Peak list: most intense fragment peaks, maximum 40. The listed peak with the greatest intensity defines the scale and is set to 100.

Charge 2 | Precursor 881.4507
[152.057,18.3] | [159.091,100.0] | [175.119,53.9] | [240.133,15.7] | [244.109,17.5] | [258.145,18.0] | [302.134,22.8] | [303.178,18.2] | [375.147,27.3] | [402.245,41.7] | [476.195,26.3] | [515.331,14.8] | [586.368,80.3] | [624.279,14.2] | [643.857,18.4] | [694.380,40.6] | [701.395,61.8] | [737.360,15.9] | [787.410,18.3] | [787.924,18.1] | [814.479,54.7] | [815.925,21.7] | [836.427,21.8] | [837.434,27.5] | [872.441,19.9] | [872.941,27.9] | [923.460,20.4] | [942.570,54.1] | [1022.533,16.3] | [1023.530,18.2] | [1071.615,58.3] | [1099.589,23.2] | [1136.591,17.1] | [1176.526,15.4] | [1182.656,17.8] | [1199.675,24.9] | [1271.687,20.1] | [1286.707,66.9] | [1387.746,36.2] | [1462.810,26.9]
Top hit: MGWTSQEKLDAIVQR, probability 99%
Calculated mass: 1760.8880 Da | Precursor mass error: -0.6 ppm | Matched intensity: 77% | Bond coverage: 14 of 14 | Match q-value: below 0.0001 | Precursor neutral mass: 1760.887 Da | Residues whose order the peaks leave open: none
Peaks accounted for:
W immonium 159.091
y5 586.368
y11 1286.707
y6 701.395
y9 1071.615
y7 814.479
y8 942.570
y1 175.119
y3 402.245
y12²⁺ 694.380
y12 1387.746
prec-NH3²⁺ 872.941
b3 375.147
b4 476.195
y10 1199.675
y14²⁺ 815.925
prec-H2O²⁺ 872.441
y11²⁺ 643.857
y13²⁺ 787.410
y2 303.178
internal EK 258.145
y10-NH3 1182.656
internal GW 244.109
internal EK-H2O 240.133
b10 1176.526
y4 515.331

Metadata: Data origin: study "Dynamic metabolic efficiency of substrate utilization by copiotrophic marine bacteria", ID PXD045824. Species in the dataset: Alteromonas macleodii and Ruegeria pomeroyi DSS-3. Sample conditions: strain: DSS-3; material: cells; medium: glucose + acetate. The digest was prepared with trypsin. The peptides were measured on Orbitrap Fusion.